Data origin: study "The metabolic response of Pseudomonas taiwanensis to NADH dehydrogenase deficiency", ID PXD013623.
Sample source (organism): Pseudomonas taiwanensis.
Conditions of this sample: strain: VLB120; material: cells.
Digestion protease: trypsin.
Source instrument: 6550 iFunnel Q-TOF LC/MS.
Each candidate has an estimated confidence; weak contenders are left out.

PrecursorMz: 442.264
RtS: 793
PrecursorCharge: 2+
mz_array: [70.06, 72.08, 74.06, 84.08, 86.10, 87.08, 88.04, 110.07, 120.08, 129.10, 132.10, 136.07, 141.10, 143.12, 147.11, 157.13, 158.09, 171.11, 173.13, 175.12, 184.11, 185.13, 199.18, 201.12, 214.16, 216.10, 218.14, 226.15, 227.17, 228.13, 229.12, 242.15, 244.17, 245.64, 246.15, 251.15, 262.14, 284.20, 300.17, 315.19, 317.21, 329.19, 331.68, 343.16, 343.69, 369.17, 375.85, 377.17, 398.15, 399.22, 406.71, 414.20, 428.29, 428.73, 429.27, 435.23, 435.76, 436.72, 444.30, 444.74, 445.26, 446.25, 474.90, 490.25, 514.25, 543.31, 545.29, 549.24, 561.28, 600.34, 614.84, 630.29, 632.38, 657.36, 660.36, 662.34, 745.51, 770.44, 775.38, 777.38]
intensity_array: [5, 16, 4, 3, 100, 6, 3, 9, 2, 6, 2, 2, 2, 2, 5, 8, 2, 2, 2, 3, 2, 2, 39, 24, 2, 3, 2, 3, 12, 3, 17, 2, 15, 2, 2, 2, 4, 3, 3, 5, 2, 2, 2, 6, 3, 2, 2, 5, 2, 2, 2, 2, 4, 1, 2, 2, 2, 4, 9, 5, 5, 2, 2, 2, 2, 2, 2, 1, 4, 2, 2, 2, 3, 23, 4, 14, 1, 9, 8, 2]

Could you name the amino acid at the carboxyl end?
Lysine, written K.

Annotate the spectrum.
ion	m/z
y1	147.11
y2	244.17
y4	428.29
y5	543.31
y6	657.36
y7	770.44
b2	227.17
y1-H2O	129.10
a2	199.18
int(LA-CO)	157.13
int(LA)	185.13
int(DL-CO)	201.12
int(IN)	228.13
int(DL)	229.12
int(IND)	343.16
int(NDLA)	414.20
immonium P	70.06
immonium K-NH3	84.08
immonium L/I	86.10
immonium D	88.04

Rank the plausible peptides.
IINDLAPK
Confidence: firm, 98%

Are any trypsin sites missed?
No site was missed.

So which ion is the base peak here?
The annotation at m/z 86.10 is immonium L/I, which stands for the immonium ion of leucine or isoleucine.